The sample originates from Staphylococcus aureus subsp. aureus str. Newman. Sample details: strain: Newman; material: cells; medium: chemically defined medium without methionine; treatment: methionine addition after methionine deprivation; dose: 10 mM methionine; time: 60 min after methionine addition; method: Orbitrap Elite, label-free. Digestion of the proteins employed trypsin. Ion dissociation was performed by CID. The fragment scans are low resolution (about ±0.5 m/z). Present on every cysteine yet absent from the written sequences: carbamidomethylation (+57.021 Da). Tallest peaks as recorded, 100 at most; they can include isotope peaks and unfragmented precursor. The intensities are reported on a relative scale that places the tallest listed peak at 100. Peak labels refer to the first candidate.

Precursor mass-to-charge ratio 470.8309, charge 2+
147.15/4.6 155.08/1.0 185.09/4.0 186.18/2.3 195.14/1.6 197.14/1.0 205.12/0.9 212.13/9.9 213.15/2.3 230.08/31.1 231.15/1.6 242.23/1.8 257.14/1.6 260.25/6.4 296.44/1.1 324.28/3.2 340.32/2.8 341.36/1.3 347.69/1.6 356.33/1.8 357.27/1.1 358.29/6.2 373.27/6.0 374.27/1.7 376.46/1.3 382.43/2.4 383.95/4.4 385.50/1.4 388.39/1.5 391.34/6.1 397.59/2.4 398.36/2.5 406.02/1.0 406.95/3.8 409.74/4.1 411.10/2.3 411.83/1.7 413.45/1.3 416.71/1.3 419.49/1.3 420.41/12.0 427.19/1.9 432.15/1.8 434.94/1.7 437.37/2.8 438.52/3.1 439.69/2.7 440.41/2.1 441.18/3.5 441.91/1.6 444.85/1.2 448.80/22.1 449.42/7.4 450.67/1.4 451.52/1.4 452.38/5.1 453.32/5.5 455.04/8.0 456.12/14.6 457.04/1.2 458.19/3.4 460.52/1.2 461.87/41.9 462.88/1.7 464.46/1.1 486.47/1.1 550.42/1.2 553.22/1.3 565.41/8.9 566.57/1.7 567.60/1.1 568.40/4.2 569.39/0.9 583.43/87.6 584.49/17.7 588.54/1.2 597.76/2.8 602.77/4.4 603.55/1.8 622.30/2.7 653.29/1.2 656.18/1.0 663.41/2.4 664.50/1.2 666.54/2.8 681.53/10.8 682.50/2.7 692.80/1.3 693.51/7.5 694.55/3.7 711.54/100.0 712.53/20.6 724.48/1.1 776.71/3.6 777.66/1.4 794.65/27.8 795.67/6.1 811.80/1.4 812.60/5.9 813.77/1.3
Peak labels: 147.15 is y1 +K; 260.25 is y2 +L; 373.27 is y3 +L; 583.43 is y5 +PI; 711.54 is y6 +K; 420.41 is y7++ +K; 230.08 is b2 +TK; 358.29 is b3 +K; 568.40 is b5 +PI; 681.53 is b6 +L; 794.65 is b7 +L; 565.41 is y5-H2O; 693.51 is y6-H2O; 212.13 is b2-H2O; 340.32 is b3-H2O; 437.37 is b4-H2O; 663.41 is b6-H2O; 461.87 is precursor-H2O++; 374.27 is y3 isotope; 566.57 is y5-H2O isotope; 569.39 is b5 isotope; 584.49 is y5 isotope; 682.50 is b6 isotope; 712.53 is y6 isotope; 795.67 is b7 isotope
Rank 1: TKKPILLK (0.99)
Formula: C45H85N11O10
Monoisotopic mass: 939.6481 Da
Mass error: -0.9 ppm
Organism: Staphylococcus aureus
Precursor neutral mass: 939.647 Da
Order taken from the database: P4-I5